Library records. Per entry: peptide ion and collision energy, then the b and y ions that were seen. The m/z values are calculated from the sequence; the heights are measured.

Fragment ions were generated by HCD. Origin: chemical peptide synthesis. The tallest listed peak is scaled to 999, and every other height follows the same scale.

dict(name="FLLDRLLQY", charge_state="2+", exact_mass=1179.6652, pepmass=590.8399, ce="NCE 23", m_z=[920.520, 500.303, 871.540, 261.160, 310.140, 999.599, 807.436, 182.081, 758.456, 374.244, 423.224, 1033.604, 460.764, 436.274, 645.372, 692.409, 489.271, 517.306, 536.308, 379.732], relInt=[999, 813, 740, 583, 396, 345, 247, 245, 152, 76, 71, 64, 63, 55, 52, 38, 25, 25, 20, 10], ann=["y7", "b8^2", "b7", "b2", "y2", "b8", "y6", "y1", "b6", "b3", "y3", "y8", "y7^2", "b7^2", "b5", "y5", "b4", "y8^2", "y4", "b6^2"])

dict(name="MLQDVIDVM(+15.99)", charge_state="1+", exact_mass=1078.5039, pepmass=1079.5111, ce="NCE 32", m_z=[488.217, 587.286, 245.132, 373.190, 166.053, 265.122, 493.233, 380.149, 815.397, 700.370, 592.301, 914.465], relInt=[999, 380, 302, 302, 284, 282, 105, 82, 62, 54, 14, 7], ann=["b4", "b5", "b2", "b3", "y1", "y2", "y4", "y3", "b7", "b6", "y5", "b8"])

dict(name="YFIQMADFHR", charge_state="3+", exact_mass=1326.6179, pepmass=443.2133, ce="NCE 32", m_z=[776.351, 645.310, 459.246, 175.119, 904.409, 574.273, 311.139, 312.178, 230.127, 287.640], relInt=[999, 837, 617, 539, 496, 457, 320, 174, 137, 91], ann=["y6", "y5", "y3", "y1", "y7", "y4", "b2", "y2", "y3^2", "y4^2"])

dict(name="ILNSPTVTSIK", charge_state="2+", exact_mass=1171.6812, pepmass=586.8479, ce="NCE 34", m_z=[946.520, 745.445, 227.175, 832.477, 448.277, 1059.604, 373.226, 347.229, 648.393, 341.218, 547.345, 147.113, 260.197, 428.250, 416.742, 913.499], relInt=[999, 724, 424, 378, 241, 194, 109, 108, 95, 94, 78, 61, 30, 26, 15, 12], ann=["y9", "y7", "b2", "y8", "y4", "y10", "y7^2", "y3", "y6", "b3", "y5", "y1", "y2", "b4", "y8^2", "b9"])

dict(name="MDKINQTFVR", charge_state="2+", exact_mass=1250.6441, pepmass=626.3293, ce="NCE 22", m_z=[503.296, 764.405, 877.489, 488.254, 375.170, 560.809, 175.119, 522.303, 650.362, 602.297, 1005.584, 730.355], relInt=[999, 755, 545, 460, 259, 245, 195, 150, 133, 98, 96, 81], ann=["y8^2", "y6", "y7", "b4", "b3", "y9^2", "y1", "y4", "y5", "b5", "y8", "b6"])

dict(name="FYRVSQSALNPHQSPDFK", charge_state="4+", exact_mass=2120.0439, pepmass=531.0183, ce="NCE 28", m_z=[294.181, 653.341, 658.666, 670.833, 478.235, 604.311, 591.799, 955.463, 429.709, 627.317, 147.113, 721.352, 781.399, 593.293, 535.257, 506.261, 566.309, 939.468, 391.203, 467.240, 434.719, 868.431, 858.410, 327.174, 1069.506, 914.442, 470.238, 311.139], relInt=[999, 670, 612, 526, 462, 364, 337, 288, 255, 254, 250, 190, 174, 170, 164, 130, 119, 118, 117, 117, 106, 98, 77, 46, 42, 41, 32, 25], ann=["y2", "b5", "y17^3", "y12^2", "y8^2", "y16^3", "y10^2", "y8", "y7^2", "y11^2", "y1", "y6", "b6", "y5", "y9^2", "y4", "b4", "b8", "b6^2", "b3", "b7^2", "b7", "y7", "b5^2", "y9", "b16^2", "b8^2", "b2"])

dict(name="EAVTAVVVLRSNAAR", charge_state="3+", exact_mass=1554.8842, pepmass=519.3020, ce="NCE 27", m_z=[628.875, 578.352, 542.833, 493.299, 678.410, 443.764, 201.087, 713.928, 394.230, 300.155, 175.119, 337.688, 401.203, 518.268, 472.240, 571.309, 431.236, 317.193], relInt=[999, 644, 613, 409, 313, 134, 120, 43, 32, 27, 19, 14, 10, 9, 5, 3, 2, 2], ann=["y12^2", "y11^2", "y10^2", "y9^2", "y13^2", "y8^2", "b2", "y14^2", "y7^2", "b3", "y1", "y6^2", "b4", "y5", "b5", "b6", "y4", "y3"])

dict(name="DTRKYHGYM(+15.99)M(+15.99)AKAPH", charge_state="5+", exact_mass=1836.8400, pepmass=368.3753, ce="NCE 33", m_z=[156.077, 253.130, 324.167, 523.299, 401.204, 409.188, 452.262, 429.714, 511.246, 335.671, 262.153, 584.764, 670.334, 267.805, 226.634, 217.082], relInt=[999, 502, 255, 123, 118, 117, 111, 109, 108, 90, 46, 43, 43, 41, 22, 20], ann=["y1", "y2", "y3", "y5", "b6^2", "y7^2", "y4", "b7^2", "b8^2", "y6^2", "y5^2", "b9^2", "y6", "b6^3", "y4^2", "b2"])